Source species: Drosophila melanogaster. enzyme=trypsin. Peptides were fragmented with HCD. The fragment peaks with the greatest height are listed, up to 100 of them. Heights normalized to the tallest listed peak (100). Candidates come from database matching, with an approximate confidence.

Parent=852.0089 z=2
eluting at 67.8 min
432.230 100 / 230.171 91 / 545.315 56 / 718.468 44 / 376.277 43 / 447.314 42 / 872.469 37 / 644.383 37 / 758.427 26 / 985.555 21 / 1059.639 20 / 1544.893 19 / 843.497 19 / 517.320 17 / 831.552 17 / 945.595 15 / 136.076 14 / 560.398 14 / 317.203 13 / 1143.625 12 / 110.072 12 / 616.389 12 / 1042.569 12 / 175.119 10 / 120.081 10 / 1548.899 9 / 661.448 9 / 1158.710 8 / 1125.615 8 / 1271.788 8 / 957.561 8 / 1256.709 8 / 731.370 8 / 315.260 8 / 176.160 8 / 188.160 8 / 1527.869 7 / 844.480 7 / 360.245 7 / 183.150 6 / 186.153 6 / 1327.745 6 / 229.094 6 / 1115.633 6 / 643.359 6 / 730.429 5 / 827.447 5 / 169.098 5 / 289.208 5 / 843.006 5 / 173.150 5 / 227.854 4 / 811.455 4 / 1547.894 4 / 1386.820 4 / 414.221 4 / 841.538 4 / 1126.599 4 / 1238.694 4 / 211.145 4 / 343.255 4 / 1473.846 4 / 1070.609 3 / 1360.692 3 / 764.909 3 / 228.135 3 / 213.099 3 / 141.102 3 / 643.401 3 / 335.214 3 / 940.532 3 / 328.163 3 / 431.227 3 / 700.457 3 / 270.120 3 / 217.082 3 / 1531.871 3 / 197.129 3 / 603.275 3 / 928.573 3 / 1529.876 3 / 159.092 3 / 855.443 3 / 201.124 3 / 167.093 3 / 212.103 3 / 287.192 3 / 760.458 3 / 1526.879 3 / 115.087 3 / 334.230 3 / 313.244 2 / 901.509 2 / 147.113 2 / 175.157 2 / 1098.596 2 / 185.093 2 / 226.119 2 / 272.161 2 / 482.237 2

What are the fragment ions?
y1+ +K[+229.1629] 376.277; y2+ +A 447.314; y3+ +I 560.398; y4+ +T 661.448; y5+ +G 718.468; y6+ +L 831.552; y7+ +N 945.595; y8+ +N 1059.639; y9+ +V 1158.710; y10+ +L 1271.788; y11+ +D 1386.820; b1+ +[+229.1629]-S 317.203; b2+ +D 432.230; b3+ +L 545.315; b4+ +V 644.383; b5+ +N 758.427; b6+ +N 872.469; b7+ +L 985.555; b8+ +G 1042.569; b9+ +T 1143.625; b10+ +I 1256.709; b11+ +A 1327.745; y5-H2O+ 700.457; y7-NH3+ 928.573; b2-H2O+ 414.221; b6-NH3+ 855.443; b9-H2O+ 1125.615; b9-NH3+ 1126.599; b10-H2O+ 1238.694; a1+ 289.208; a3+ 517.320; a4+ 616.389; a5+ 730.429; a6+ 844.480; a7+ 957.561; a9+ 1115.633; precursor-H2O++ 843.006; precursor-NH3++ 843.497; int. NL 228.135; int. NN 229.094; int. LGT 272.161; int. VNN 328.163; intact tag 230.171

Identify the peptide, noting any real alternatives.
[+229.1629]-SDLVNNLGTIAK[+229.1629]
Confidence in the match: 99%

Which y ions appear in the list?
y1, y2, y3, y4, y5, y6, y7, y8, y9, y10 and y11.

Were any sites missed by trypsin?
Count: 0.

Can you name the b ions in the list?
b1, b2, b3, b4, b5, b6, b7, b8, b9, b10 and b11.

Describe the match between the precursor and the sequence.
That is an error of +0.1 ppm, since the calculated m/z is 852.0088.